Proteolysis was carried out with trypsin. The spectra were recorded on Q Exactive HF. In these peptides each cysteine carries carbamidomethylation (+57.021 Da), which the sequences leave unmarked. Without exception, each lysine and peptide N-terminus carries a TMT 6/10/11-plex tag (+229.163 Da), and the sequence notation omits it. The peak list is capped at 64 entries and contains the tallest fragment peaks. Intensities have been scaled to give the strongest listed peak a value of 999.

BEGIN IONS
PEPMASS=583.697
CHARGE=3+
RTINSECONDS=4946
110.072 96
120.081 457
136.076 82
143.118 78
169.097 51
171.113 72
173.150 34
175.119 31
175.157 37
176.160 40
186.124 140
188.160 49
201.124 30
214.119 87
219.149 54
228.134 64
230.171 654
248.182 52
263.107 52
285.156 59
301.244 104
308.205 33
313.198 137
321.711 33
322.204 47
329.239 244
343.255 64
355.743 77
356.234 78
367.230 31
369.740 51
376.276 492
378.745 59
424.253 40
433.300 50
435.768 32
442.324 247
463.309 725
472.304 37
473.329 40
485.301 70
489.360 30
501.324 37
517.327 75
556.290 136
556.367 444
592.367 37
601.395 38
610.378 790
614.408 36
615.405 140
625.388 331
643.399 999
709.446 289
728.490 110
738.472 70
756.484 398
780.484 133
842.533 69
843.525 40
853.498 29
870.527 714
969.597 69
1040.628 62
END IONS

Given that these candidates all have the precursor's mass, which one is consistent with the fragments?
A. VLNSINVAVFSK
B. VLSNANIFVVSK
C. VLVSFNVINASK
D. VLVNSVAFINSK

Selected: A, VLNSINVAVFSK. Matched b and y ions by option: 13 for A, 5 for B, 4 for C and 4 for D.

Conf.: near certain, 99%
What each peak is:
| m/z | ion |
|---|---|
| 376.276 | y1 |
| 463.309 | y2 |
| 610.378 | y3 |
| 709.446 | y4 |
| 780.484 | y5 |
| 329.239 | b1 |
| 442.324 | b2 |
| 556.367 | b3 |
| 643.399 | b4 |
| 756.484 | b5 |
| 870.527 | b6 |
| 969.597 | b7 |
| 1040.628 | b8 |
| 592.367 | y3-H2O |
| 625.388 | b4-H2O |
| 738.472 | b5-H2O |
| 853.498 | b6-NH3 |
| 301.244 | a1 |
| 615.405 | a4 |
| 728.490 | a5 |
| 842.533 | a6 |
| 143.118 | int VA-CO |
| 171.113 | int VA |
| 186.124 | int NV-CO |
| 201.124 | int SI |
| 214.119 | int NV |
| 228.134 | int LN |
| 285.156 | int NVA |
| 120.081 | Imm-F |
| 230.171 | tag ion |